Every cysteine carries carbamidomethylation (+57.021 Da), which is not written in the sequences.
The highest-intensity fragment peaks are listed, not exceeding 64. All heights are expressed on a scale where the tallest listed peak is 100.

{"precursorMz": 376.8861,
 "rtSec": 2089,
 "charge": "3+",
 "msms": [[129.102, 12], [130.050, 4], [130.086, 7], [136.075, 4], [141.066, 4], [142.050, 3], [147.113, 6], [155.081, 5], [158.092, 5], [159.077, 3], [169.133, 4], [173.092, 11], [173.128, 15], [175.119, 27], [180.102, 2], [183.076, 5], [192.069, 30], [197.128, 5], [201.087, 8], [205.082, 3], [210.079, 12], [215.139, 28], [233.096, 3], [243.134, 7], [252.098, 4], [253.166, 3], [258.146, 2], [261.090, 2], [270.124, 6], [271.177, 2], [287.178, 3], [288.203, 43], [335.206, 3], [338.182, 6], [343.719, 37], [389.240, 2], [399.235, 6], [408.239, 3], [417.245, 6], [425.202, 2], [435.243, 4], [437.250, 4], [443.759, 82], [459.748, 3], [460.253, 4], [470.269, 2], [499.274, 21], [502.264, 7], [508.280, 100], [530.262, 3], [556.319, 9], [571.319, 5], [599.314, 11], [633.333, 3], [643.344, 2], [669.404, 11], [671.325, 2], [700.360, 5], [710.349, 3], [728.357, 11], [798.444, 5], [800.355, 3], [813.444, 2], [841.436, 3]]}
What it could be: {"LEAELREIR": 0.99}
Molecular formula: C48H85N15O16
Mass error: +5.8 ppm
Explained intensity: 67%
From protein: Phakinin (BFSP2, Q13515)
Taxon: Homo sapiens
Order not fixed by the main ion series: none
Peak labels: y1 at 175.12, y2 at 288.20, y3 at 417.25, y4²⁺ at 287.18, y5²⁺ at 343.72, y6²⁺ at 408.24, y7²⁺ at 443.76, y8²⁺ at 508.28, b2 at 243.13, b7 at 841.44, y1-NH3 at 158.09, y2-NH3 at 271.18, y3-H2O at 399.24, y4-NH3 at 556.32, y5-NH3 at 669.40, y5-NH3²⁺ at 335.21, y6-NH3 at 798.44, y7-NH3²⁺ at 435.24, y8-H2O²⁺ at 499.27, b4-H2O at 425.20, a2 at 215.14, a7 at 813.44, int. EA-CO at 173.09, int. EA-H2O at 183.08, int. EA at 201.09, int. AELR at 470.27

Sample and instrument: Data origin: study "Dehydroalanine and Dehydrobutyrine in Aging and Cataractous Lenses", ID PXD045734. Species: Homo sapiens. Sample details: material: lens fiber cells; extract: urea-insoluble fraction; lens region: outer nucleus. Enzyme: trypsin. Note that the data were acquired on Q Exactive with HCD fragmentation.